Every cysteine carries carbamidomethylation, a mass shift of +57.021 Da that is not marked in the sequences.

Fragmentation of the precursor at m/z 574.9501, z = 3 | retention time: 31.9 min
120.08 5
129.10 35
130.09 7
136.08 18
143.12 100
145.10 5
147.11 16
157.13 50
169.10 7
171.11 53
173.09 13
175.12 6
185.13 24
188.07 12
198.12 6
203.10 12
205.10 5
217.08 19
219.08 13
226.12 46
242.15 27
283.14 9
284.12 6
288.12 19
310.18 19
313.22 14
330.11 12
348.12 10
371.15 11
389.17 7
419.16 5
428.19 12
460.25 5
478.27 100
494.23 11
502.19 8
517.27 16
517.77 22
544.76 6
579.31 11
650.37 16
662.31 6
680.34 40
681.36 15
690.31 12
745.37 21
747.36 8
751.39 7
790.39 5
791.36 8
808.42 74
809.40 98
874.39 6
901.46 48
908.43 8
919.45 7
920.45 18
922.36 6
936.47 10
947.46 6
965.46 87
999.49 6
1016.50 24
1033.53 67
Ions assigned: y1 +K = 147.11; y2 +Y = 310.18; y4 +PA = 478.27; y5 +T = 579.31; y7 +AT = 751.39; y8 +G = 808.42; y9 +Q = 936.47; y10 +P = 1033.53; y10^2 = 517.27; b2 +AV = 171.11; b7 = 690.31; y1-H2O = 129.10; y1-NH3 = 130.09; y4-H2O = 460.25; y9-NH3 = 919.45; y10-NH3 = 1016.50; a2 = 143.12; internal PQG = 283.14; internal SEA = 288.12; internal MSE-H2O = 330.11; internal MSE = 348.12; internal MSEA = 419.16; Y immonium = 136.08
Best hit: AVMSEATPQGATTPAYK
Chance of being right: 99%
Modified residues: none | Elemental formula: C74H119N19O26S | Calculated monoisotopic mass: 1721.8294 Da | Precursor error: -0.6 ppm | Matched intensity: 46% | Cleavages seen: 9 of 16 | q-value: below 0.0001 | Order not shown by the fragments: A1-V2, M3-T7, A11-T12, P14-A15

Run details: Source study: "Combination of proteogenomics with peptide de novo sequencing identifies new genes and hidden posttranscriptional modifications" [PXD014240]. The origin of the sample is Sordaria macrospora. Proteins were subjected to digestion with trypsin.